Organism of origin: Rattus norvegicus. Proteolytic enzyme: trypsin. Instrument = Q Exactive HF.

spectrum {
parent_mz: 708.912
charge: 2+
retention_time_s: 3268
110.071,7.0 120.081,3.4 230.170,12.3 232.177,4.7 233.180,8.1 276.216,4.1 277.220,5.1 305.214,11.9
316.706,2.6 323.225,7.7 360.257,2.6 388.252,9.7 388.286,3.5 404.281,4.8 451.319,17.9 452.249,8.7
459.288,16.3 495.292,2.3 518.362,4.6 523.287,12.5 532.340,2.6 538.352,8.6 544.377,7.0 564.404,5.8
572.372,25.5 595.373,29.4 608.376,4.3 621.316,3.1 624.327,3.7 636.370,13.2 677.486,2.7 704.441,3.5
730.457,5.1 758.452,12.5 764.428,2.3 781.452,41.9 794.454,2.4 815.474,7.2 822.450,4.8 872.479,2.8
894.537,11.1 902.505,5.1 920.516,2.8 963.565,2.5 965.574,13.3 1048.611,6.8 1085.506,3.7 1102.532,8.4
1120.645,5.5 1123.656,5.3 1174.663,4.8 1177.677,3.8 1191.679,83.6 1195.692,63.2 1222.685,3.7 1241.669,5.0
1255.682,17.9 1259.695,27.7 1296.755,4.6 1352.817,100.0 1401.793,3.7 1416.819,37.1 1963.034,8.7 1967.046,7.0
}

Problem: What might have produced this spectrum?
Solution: [TMTpro]-M[Oxidation]AIWGSK[TMTpro]
Est. probability: 99%
Other contenders: none in contention

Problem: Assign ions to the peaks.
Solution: tag ion at 305.214, y1 at 451.319, b1 at 452.249, b2-CH4SO at 459.288, a2 at 495.292, b2 at 523.287, y2 at 538.352, b3-CH4SO at 572.372, y3 at 595.373, a3 at 608.376, b3 at 636.370, b4-CH4SO at 758.452, y4-NH3 at 764.428, y4 at 781.452, a4 at 794.454, b5-CH4SO at 815.474, b4 at 822.450, y5 at 894.537, b6-CH4SO at 902.505, y6 at 965.574, precursor at 1416.819

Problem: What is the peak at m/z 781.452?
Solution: At m/z 781.452 the ion is y4, which denotes the last 4 residues (WGSK), charge 1+.

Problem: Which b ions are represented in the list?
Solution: b1, b2, b3 and b4.

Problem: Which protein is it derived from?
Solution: Glutathione S-transferase Mu 7 (Gstm7, P08009), residues 212 to 218; number of other genes with the same peptide: 1.

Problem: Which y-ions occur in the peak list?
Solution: y1, y2, y3, y4, y5 and y6.